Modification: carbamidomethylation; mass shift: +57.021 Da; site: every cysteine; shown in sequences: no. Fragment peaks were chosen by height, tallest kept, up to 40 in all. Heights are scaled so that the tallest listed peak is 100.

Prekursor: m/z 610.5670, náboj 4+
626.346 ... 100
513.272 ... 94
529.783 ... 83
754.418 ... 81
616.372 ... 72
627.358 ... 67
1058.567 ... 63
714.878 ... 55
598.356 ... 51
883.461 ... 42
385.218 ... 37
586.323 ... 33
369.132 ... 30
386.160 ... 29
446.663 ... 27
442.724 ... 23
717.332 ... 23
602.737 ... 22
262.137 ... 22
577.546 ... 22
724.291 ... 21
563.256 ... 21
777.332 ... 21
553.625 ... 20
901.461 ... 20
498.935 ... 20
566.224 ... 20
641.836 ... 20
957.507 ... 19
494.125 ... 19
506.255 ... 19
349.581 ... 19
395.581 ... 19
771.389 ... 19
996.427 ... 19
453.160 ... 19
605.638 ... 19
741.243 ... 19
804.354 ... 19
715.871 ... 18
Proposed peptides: {"LRDQIQEQEQITGFHTLAGVR": "probable, 90%"}
Error: -11.4 ppm; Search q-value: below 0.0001; Order taken from the database: L1-D3, E9-Q10, G13-H15, T16-R21
Explained peaks:
626.346 ... 100 (b5+)
513.272 ... 94 (b4+)
529.783 ... 83 (y10++)
754.418 ... 81 (b6+)
616.372 ... 72 (y6+)
627.358 ... 67 (?)
1058.567 ... 63 (y10+)
714.878 ... 55 (y13++)
598.356 ... 51 (y6-H2O+)
883.461 ... 42 (b7+)
385.218 ... 37 (b3+)
586.323 ... 33 (y11++)
369.132 ... 30 (?)
386.160 ... 29 (?)
446.663 ... 27 (?)
442.724 ... 23 (?)
717.332 ... 23 (?)
602.737 ... 22 (?)
262.137 ... 22 (?)
577.546 ... 22 (?)
724.291 ... 21 (?)
563.256 ... 21 (?)
777.332 ... 21 (?)
553.625 ... 20 (?)
901.461 ... 20 (?)
498.935 ... 20 (?)
566.224 ... 20 (?)
641.836 ... 20 (y12-NH3++)
957.507 ... 19 (y9+)
494.125 ... 19 (?)
506.255 ... 19 (b8++)
349.581 ... 19 (?)
395.581 ... 19 (?)
771.389 ... 19 (?)
996.427 ... 19 (?)
453.160 ... 19 (?)
605.638 ... 19 (?)
741.243 ... 19 (?)
804.354 ... 19 (?)
715.871 ... 18 (?)

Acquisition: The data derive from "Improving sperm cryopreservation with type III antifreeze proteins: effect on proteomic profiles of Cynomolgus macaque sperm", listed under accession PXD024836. Cleavage enzyme: trypsin. MS/MS acquired on timsTOF Pro.